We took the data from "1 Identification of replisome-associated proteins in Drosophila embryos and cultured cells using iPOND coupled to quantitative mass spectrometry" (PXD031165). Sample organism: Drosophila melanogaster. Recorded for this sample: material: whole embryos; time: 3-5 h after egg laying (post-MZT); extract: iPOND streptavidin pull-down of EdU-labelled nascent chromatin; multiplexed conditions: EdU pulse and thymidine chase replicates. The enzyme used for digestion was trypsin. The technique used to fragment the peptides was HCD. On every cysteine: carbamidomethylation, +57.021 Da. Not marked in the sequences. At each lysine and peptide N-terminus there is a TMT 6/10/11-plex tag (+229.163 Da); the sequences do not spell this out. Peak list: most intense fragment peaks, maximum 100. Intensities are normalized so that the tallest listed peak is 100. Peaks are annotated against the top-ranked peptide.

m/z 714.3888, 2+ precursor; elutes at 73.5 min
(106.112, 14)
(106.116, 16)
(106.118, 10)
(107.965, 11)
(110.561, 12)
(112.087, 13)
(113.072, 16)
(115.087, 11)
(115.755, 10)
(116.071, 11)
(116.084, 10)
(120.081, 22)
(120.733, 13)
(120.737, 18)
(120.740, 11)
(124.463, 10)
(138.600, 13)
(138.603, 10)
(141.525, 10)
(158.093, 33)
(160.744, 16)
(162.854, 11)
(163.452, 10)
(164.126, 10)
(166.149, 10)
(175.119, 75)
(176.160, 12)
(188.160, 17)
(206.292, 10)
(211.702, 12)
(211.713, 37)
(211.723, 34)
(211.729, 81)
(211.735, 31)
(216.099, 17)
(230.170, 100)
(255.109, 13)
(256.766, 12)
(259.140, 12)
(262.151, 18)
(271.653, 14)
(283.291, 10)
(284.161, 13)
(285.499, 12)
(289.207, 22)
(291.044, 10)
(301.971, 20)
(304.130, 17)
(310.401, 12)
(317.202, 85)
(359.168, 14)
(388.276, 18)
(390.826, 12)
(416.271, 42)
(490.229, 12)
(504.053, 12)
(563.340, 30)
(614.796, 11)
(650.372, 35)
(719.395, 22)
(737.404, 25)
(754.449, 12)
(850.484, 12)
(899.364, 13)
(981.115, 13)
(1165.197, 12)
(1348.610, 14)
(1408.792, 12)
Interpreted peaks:
175.119,y1
262.151,y2
317.202,b1
416.271,b2
563.340,b3
650.372,b4
737.404,b5
850.484,b6
158.093,y1-NH3
359.168,y3-NH3
719.395,b5-H2O
289.207,a1
388.276,a2
112.087,immonium R-NH3
120.081,immonium F
230.170,intact tag
Suggested sequence: SVFSSLTTNSR
Match probability: 0.99
Calculated mass: 1426.7619 Da; Precursor mass error: +0.8 ppm; Share of listed intensity explained: 42%; Backbone bonds with an ion: 8 of 10; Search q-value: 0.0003; From protein: Origin recognition complex subunit 2 (Orc2, Q24168); Position in protein: 521-531; Protein's organism: Drosophila melanogaster; Order taken from the database: T7-N9